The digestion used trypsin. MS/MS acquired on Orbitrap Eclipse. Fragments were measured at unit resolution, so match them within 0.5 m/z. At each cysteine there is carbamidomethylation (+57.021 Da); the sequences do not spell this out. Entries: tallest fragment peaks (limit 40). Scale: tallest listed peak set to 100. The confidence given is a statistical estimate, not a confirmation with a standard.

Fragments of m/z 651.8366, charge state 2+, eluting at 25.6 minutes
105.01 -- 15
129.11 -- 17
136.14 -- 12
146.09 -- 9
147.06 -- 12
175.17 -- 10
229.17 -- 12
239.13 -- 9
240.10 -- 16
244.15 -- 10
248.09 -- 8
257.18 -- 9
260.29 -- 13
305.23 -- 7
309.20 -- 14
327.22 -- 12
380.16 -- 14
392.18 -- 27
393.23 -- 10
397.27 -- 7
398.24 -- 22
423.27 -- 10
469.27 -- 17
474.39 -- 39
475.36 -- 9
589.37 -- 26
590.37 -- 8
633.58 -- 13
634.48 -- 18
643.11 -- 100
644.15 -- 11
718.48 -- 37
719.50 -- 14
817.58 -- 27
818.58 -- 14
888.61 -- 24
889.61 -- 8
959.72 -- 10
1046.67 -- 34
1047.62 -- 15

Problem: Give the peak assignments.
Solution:
147.06: y1+
260.29: y2+
718.48: y6+
1046.67: y9+
257.18: b2+
129.11: y1-H2O+
239.13: b2-H2O+
240.10: b2-NH3+
229.17: a2+
643.11: precursor-H2O++
719.50: y6+ iso1
1047.62: y9+ iso1

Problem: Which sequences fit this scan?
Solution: QQQAEKDSQIK
Posterior probability: 99%

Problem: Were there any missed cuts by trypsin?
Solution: Uncut after K6; total 1.

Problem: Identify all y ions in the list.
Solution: y1, y2, y6 and y9.